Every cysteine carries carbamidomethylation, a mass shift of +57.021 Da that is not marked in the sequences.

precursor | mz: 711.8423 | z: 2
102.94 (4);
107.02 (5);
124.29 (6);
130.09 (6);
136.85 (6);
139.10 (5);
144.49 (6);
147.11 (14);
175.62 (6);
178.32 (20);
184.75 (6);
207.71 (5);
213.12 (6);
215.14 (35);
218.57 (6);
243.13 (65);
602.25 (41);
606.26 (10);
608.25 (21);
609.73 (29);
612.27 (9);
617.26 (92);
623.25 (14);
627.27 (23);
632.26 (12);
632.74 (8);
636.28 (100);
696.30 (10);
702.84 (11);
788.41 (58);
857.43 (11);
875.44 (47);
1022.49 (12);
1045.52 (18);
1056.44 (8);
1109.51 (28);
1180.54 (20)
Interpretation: LEASM[Oxidation]SPSQETVK
Confidence: 0.99
Also possible: nothing close
Chemical formula: C58H99N15O24S
Precursor error: -0.5 ppm
Intensity explained: 53%
Neutral mass: 1421.670 Da
Marked peaks:
m/z 130.09: y1-NH3
m/z 147.11: y1
m/z 215.14: a2
m/z 243.13: b2
m/z 617.26: b6-H2O
m/z 702.84: parent-H2O^2
m/z 788.41: y7
m/z 857.43: y8-H2O
m/z 875.44: y8
m/z 1022.49: y9
m/z 1045.52: y10-CH4SO
m/z 1109.51: y10
m/z 1180.54: y11

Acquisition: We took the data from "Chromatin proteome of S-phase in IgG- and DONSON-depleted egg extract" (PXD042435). Sample species: Xenopus laevis. Replicating chromatin from Xenopus laevis egg extract was isolated in mid S-phase to test the role of DONSON in DNA replication. Extract was immunodepleted with control IgG or DONSON antibodies, and the chromatin proteome was analysed by mass spectrometry after gel fractionation. Conditions of this sample: material: egg extract replicating chromatin; fraction: band 06. Protease: trypsin. Spectra were acquired on Orbitrap Fusion Lumos.